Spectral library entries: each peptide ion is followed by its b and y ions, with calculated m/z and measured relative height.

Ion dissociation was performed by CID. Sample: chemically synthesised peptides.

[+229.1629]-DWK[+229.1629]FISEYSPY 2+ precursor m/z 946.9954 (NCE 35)
* 279.134 3 "y2"
* 345.197 4 "b1"
* 366.166 2 "y3"
* 574.847 9 "b5^2+"
* 618.363 7 "b6^2+"
* 682.884 38 "b7^2+"
* 745.304 2 "y6"
* 764.416 48 "b8^2+"
* 774.900 1 "y10^2+"
* 807.932 100 "b9^2+"
* 856.458 5 "b10^2+"
* 858.388 2 "y7"
* 888.534 4 "b3"
* 1035.603 3 "b4"
* 1148.687 7 "b5"
* 1235.719 1 "b6"
* 1364.761 3 "b7"
* 1527.825 4 "b8"
* 1548.794 4 "y10"
* 1614.857 7 "b9"

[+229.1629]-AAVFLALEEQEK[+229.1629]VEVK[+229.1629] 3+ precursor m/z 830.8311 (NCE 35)
* 301.207 26 "b1"
* 372.244 30 "b2"
* 376.276 74 "y1"
* 471.313 44 "b3"
* 475.344 41 "y2"
* 530.860 48 "y5^2+"
* 595.381 22 "y6^2+"
* 604.387 37 "y3"
* 618.381 44 "b4"
* 659.411 37 "y7^2+"
* 703.455 33 "y4"
* 723.932 48 "y8^2+"
* 731.465 48 "b5"
* 788.453 33 "y9^2+"
* 802.502 100 "b6"
* 844.995 19 "y10^2+"
* 880.514 56 "y11^2+"
* 894.519 41 "b12^2+"
* 915.586 30 "b7"
* 937.056 37 "y12^2+"
* 944.053 52 "b13^2+"
* 1008.575 85 "b14^2+"
* 1010.590 44 "y13^2+"
* 1044.629 30 "b8"
* 1058.109 37 "b15^2+"
* 1060.124 26 "y14^2+"
* 1060.713 33 "y5"
* 1095.643 26 "y15^2+"
* 1173.672 22 "b9"
* 1189.756 7 "y6"
* 1301.730 7 "b10"
* 1317.814 11 "y7"
* 1430.773 15 "b11"
* 1446.857 7 "y8"

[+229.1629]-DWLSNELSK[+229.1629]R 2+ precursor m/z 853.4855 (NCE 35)
* 345.197 24 "b1"
* 531.276 16 "b2"
* 532.377 6 "y2"
* 588.351 3 "y8^2+"
* 619.409 5 "y3"
* 644.361 14 "b3"
* 681.391 100 "y9^2+"
* 731.393 7 "b4"
* 732.493 21 "y4"
* 766.430 18 "b9^2+"
* 845.435 7 "b5"
* 861.536 3 "y5"
* 974.478 17 "b6"
* 975.578 14 "y6"
* 1062.610 24 "y7"
* 1087.562 6 "b7"
* 1174.594 3 "b8"
* 1175.695 11 "y8"
* 1361.774 21 "y9"
* 1531.852 11 "b9"

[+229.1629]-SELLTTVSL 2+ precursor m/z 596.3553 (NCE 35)
* 219.134 33 "y2"
* 318.202 6 "y3"
* 419.250 30 "y4"
* 520.298 9 "y5"
* 559.329 15 "b3"
* 672.413 12 "b4"
* 773.461 18 "b5"
* 874.508 18 "b6"
* 875.508 6 "y8"
* 973.577 100 "b7"

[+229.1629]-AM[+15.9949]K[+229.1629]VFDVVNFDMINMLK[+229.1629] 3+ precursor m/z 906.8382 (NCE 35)
* 301.207 3 "b1"
* 376.276 39 "y1"
* 489.360 31 "y2"
* 526.322 6 "b5^2+"
* 547.301 8 "y7^2+"
* 583.836 83 "b6^2+"
* 620.400 28 "y3"
* 620.835 6 "y8^2+"
* 633.370 22 "b7^2+"
* 677.857 6 "y9^2+"
* 682.904 42 "b8^2+"
* 727.391 6 "y10^2+"
* 734.443 78 "y4"
* 739.926 36 "b9^2+"
* 805.501 14 "b3"
* 813.460 50 "b10^2+"
* 834.439 8 "y12^2+"
* 847.527 50 "y5"
* 870.973 100 "b11^2+"
* 936.494 64 "b12^2+"
* 978.568 39 "y6"
* 993.036 64 "b13^2+"
* 1050.057 50 "b14^2+"
* 1051.637 14 "b5"
* 1093.595 33 "y7"
* 1115.577 33 "b15^2+"
* 1166.664 6 "b6"
* 1172.119 25 "b16^2+"
* 1209.654 3 "y16^2+"
* 1240.663 17 "y8"
* 1265.733 8 "b7"
* 1354.706 22 "y9"
* 1364.801 6 "b8"
* 1453.774 11 "y10"
* 1552.843 19 "y11"

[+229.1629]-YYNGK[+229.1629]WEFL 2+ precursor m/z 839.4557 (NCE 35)
* 393.234 16 "b1"
* 542.813 25 "b5^2+"
* 556.297 9 "b2"
* 635.853 29 "b6^2+"
* 643.343 1 "y8^2+"
* 670.340 10 "b3"
* 700.374 100 "b7^2+"
* 727.361 4 "b4"
* 773.908 46 "b8^2+"
* 951.550 3 "y5"
* 1008.572 13 "y6"
* 1084.619 4 "b5"
* 1122.615 12 "y7"
* 1270.698 1 "b6"
* 1285.678 20 "y8"

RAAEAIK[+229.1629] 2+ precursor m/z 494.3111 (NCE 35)
* 228.146 56 "b2"
* 299.183 44 "b3"
* 376.276 78 "y1"
* 380.742 11 "y5^2+"
* 416.260 22 "y6^2+"
* 428.225 67 "b4"
* 489.360 22 "y2"
* 560.397 67 "y3"
* 612.346 33 "b6"
* 689.440 11 "y4"
* 760.477 22 "y5"
* 831.514 100 "y6"